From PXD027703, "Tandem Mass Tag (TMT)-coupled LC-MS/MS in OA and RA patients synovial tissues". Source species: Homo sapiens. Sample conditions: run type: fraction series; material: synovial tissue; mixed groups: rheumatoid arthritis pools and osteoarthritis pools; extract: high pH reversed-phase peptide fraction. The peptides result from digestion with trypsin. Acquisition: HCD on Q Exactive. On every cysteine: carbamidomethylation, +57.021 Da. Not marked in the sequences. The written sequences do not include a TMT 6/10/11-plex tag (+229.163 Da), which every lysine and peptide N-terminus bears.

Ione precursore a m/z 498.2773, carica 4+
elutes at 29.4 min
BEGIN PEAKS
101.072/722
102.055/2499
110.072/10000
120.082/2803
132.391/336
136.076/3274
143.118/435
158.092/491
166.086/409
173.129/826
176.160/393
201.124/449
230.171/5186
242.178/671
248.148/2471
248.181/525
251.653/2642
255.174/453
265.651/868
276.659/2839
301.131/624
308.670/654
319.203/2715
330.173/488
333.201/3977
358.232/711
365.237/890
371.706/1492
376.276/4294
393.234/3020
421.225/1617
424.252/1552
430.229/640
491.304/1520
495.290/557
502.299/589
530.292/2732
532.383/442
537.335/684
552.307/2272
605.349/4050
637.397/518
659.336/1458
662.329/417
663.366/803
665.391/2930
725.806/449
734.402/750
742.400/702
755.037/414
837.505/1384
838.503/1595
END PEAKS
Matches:
- YHEISIIYHNDK (99%)
Elemental formula: C86[13C]8H142N20[15N]2O25
Error: +3.8 ppm
From protein: Laminin subunit alpha-4 (LAMA4, Q16363)
Protein positions: 1136-1147
Neutral mass: 1989.080 Da
Order not fixed by the main ion series: I4-S5, I6-Y8
Peak assignments:
- imm E, 102.06
- imm H, 110.07
- imm Y, 136.08
- internal-IS-28, 173.13
- internal-IS, 201.12
- tag ion, 230.17
- b2^2+, 265.65
- internal-YH, 301.13
- b3^2+, 330.17
- a1, 365.24
- y4^2+, 371.71
- y1, 376.28
- b1, 393.23
- b5-18^2+, 421.23
- b5^2+, 430.23
- y2, 491.30
- a2, 502.30
- b2, 530.29
- y3, 605.35
- b3, 659.34
- y4, 742.40